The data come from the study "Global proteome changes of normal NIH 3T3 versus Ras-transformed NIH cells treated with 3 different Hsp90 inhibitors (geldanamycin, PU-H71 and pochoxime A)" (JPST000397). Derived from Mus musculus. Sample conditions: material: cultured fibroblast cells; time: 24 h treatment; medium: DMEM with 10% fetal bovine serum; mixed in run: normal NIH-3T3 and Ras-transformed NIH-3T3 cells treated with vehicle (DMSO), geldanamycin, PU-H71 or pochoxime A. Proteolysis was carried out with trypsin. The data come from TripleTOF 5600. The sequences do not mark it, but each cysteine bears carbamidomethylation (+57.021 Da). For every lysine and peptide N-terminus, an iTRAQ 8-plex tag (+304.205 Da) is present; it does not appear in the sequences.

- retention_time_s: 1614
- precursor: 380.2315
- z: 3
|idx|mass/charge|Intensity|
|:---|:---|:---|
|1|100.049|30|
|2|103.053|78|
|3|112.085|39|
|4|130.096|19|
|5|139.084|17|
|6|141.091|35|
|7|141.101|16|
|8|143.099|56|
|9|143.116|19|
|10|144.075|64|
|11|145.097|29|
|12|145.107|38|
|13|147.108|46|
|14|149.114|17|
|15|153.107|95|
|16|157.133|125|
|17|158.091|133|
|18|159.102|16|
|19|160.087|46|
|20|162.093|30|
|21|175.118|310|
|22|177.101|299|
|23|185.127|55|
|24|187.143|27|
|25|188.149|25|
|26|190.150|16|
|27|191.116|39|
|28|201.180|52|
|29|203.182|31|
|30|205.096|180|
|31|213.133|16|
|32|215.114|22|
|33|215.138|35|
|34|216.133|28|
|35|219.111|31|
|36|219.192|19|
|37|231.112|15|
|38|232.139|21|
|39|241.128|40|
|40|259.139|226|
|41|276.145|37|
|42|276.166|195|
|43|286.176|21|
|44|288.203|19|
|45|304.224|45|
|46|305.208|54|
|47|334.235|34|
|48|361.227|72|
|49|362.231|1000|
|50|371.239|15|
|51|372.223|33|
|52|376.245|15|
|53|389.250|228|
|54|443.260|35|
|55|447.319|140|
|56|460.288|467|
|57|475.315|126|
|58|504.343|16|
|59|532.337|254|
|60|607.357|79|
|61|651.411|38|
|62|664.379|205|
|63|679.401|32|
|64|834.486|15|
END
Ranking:
#1 GIGFAITR (confidence 99%)
Mods: only the fixed ones
Error: -7.6 ppm
Matched intensity: 79%
Bonds covered: 7 of 7
Explained peaks: 112.09 = immonium R-NH3; 157.13 = int AI-CO; 158.09 = y1-NH3+; 175.12 = y1+; 177.10 = int GF-CO; 185.13 = int AI; 187.14 = int IT-CO; 191.12 = int FA-CO; 205.10 = int GF; 215.14 = int IT; 219.11 = int FA; 259.14 = y2-NH3+; 276.17 = y2+; 286.18 = int AIT; 334.24 = a1+; 362.23 = b1+; 371.24 = y3-H2O+; 372.22 = y3-NH3+; 389.25 = y3+; 443.26 = y4-NH3+; 447.32 = a2+; 460.29 = y4+; 475.32 = b2+; 504.34 = a3+; 532.34 = b3+; 607.36 = y5+; 651.41 = a4+; 664.38 = y6+; 679.40 = b4+